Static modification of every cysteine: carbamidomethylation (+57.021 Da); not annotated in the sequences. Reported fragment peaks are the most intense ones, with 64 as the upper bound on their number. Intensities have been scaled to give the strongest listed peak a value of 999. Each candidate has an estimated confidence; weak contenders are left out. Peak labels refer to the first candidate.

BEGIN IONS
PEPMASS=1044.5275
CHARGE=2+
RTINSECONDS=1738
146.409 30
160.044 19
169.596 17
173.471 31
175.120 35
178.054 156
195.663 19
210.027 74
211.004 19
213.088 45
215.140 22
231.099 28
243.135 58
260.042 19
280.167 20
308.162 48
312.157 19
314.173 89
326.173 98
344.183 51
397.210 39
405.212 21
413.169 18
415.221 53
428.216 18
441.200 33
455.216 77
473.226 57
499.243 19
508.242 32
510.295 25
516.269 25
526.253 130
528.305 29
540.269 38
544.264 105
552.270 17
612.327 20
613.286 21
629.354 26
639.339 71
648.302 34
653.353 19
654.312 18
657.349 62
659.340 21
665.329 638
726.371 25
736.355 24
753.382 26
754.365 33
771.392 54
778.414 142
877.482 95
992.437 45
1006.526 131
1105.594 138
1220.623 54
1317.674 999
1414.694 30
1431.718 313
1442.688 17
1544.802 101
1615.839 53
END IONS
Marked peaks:
mz,ion
175.120,y1
405.212,y3
665.329,y5
778.414,y6
877.482,y7
1006.526,y8
1105.594,y9
1220.623,y10
1317.674,y11
659.340,y11++
1431.718,y12
1544.802,y13
1615.839,y14
231.099,b2
344.183,b3
473.226,b4
544.264,b5
657.349,b6
771.392,b7
648.302,y5-NH3
1414.694,y12-NH3
213.088,b2-H2O
326.173,b3-H2O
455.216,b4-H2O
526.253,b5-H2O
639.339,b6-H2O
753.382,b7-H2O
754.365,b7-NH3
516.269,a5
629.354,a6
215.140,internal-TL
243.135,internal-LE
312.157,internal-PDV
314.173,internal-LEA
415.221,internal-TLEA
428.216,internal-EALN
441.200,internal-PDVE
540.269,internal-PDVEV
653.353,internal-PDVEVI
Suggested sequence: ETLEALNPDVEVIPYTER
Confidence: near certain, 99%
Modifications: none
Theoretical neutral mass: 2087.0423 Da
Precursor error: -0.9 ppm
Matched intensity: 83%
Protein match: Molybdopterin-synthase adenylyltransferase (moeB, Q1PV71)
Neutral mass: 2087.040 Da
Order not shown by the fragments: E1-T2, P14-Y15, T16-E17

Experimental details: Sampled organism(s): Candidatus Kuenenia stuttgartensis. Sample details: run type: fraction series; strain: CSTR1; material: cell extract; extract: size exclusion fraction F17 (0.5 mL); fraction: F17. Proteins were digested with trypsin. Precursors were fragmented using HCD; instrument: Orbitrap Fusion.